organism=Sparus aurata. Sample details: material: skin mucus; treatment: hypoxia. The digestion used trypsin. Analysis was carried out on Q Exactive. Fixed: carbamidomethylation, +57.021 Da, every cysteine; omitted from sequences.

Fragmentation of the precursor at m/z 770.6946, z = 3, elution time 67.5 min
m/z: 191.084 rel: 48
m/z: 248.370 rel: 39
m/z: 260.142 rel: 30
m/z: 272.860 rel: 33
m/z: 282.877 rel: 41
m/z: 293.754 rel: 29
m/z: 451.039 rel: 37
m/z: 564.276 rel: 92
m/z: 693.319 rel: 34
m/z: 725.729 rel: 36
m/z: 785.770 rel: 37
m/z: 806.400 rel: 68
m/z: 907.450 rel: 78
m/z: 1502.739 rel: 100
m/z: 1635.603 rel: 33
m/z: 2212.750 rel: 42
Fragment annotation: 564.276 y4; 693.319 y5 +E; 806.400 y6 +L; 907.450 y7 +T; 1502.739 y12; 191.084 a2; 260.142 MK internal
Proposed sequence: MSSENMKPQEQLTLEPYER
Reliability: 0.90
Alternative assignments: none close
Molecular formula: C97H156N26O35S2 | Theoretical neutral mass: 2309.0668 Da | Error: -2.1 ppm | Intensity explained: 58% | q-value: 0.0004 | Source protein: rRNA 2'-O-methyltransferase fibrillarin (FBL, A0A671TUD9) | Observed mass: 2309.062 Da